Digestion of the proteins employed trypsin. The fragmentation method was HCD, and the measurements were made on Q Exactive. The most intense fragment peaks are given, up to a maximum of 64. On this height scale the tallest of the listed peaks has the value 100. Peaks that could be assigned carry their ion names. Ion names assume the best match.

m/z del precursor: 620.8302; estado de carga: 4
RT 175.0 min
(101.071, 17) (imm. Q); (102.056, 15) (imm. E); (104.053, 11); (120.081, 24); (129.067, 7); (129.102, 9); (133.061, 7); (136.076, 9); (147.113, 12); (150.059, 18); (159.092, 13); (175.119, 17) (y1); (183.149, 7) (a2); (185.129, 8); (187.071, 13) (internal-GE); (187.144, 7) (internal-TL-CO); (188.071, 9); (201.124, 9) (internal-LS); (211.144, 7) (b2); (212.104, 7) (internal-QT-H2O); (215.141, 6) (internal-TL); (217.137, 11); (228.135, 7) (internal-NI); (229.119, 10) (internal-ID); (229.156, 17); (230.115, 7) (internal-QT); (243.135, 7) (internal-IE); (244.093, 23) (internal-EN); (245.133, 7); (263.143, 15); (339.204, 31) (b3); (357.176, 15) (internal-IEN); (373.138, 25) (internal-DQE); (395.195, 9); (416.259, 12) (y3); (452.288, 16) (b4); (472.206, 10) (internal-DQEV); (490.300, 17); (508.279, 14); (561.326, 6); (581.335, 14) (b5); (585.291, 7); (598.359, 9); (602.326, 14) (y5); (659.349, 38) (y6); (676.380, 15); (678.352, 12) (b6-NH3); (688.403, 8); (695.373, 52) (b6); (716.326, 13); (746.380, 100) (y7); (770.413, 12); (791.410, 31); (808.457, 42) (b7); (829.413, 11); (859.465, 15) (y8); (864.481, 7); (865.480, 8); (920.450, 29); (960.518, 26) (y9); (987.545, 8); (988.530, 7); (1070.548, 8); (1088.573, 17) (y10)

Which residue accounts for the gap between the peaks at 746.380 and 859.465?
The difference is 113.085, which corresponds to leucine or isoleucine (L/I), residue mass 113.084.

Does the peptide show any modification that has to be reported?
No, none.

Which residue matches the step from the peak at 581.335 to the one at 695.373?
Here the gap is 114.038, a match for asparagine (N) with its residue mass of 114.043.

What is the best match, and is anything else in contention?
1) PLQIENIIDQEVQTLSGGELQR	near certain

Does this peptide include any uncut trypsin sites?
None.

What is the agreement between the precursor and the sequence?
The m/z calculates to 620.8302, so the error is -0.1 ppm.